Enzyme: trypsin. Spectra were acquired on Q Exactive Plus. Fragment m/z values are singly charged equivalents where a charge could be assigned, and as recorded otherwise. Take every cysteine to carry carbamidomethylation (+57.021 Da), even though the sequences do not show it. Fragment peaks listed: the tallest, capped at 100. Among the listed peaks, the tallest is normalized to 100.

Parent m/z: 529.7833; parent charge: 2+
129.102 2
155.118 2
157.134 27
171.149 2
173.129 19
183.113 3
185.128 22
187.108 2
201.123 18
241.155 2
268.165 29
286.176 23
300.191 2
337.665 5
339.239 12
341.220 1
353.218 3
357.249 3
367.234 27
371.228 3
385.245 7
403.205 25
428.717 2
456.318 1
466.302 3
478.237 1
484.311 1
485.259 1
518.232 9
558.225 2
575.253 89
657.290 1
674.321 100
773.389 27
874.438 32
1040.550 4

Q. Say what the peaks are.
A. y4 at 403.205, y5 +D at 518.232, y6 +G at 575.253, y7 +V at 674.321, y7++ at 337.665, y8 +V at 773.389, y9 +T at 874.438, b2 +AL at 185.128, b3 +T at 286.176, b4 +V at 385.245, b5 +V at 484.311, y6-NH3 at 558.225, y7-NH3 at 657.290, y9-H2O++ at 428.717, y10-H2O++ at 485.259, b3-H2O at 268.165, b4-H2O at 367.234, b5-H2O at 466.302, a2 at 157.134, a4 at 357.249, a5 at 456.318, TV-CO internal at 173.129, TV-H2O internal at 183.113, TV internal at 201.123, TVV internal at 300.191

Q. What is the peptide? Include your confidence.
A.
* ALTVVGDGNGR, almost certain, 99%

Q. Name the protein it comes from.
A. Small ribosomal subunit protein uS5 (rpsE, P0A7W3), residues 35 to 45.